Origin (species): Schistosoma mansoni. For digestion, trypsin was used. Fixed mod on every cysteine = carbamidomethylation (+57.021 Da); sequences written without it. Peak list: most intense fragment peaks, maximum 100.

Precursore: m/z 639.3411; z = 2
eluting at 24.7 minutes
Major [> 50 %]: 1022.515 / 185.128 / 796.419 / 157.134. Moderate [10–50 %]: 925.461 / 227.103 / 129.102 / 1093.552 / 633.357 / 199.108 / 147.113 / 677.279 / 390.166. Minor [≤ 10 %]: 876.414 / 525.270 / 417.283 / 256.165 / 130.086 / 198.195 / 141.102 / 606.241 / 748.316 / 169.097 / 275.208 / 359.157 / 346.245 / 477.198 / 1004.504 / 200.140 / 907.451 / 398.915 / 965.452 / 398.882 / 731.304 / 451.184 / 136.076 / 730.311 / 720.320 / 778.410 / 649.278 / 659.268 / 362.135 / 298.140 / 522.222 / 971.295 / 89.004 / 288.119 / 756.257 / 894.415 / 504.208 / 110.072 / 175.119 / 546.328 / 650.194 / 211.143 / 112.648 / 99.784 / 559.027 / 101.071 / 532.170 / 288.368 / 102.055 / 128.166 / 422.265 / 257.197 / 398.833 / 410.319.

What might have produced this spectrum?
ALAPEYSEAAKK
Confidence: confident, 99%

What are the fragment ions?
y9: 1022.515
b2: 185.128
y7: 796.419
a2: 157.134
y8: 925.461
internal PE: 227.103
y1-H2O: 129.102
y10: 1093.552
y6: 633.357
internal PE-CO: 199.108
y1: 147.113
internal PEYSEA: 677.279
internal PEY: 390.166
y4: 417.283
b3: 256.165
y1-NH3: 130.086
internal AP-CO: 141.102
internal PEYSE: 606.241
internal AP: 169.097
y2: 275.208
internal SEAA: 359.157
y3: 346.245
internal PEYS: 477.198
y9-H2O: 1004.504
internal AK: 200.140
y8-H2O: 907.451
internal YSEA: 451.184
immonium Y: 136.076
y7-H2O: 778.410
internal APE: 298.140
internal SEA: 288.119
y5: 546.328
immonium E: 102.055
y2-H2O: 257.197

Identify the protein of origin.
Protein disulfide-isomerase (G4LYC3), residues 57 to 68; number of other genes with the same peptide: 1.

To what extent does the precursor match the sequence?
A theoretical m/z of 639.3404 puts the error at +1.0 ppm.

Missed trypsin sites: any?
Number missed: 1, directly after K11.

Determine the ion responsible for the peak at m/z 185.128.
m/z 185.128 corresponds to b2, i.e. the first 2 residues (AL), charge 1+.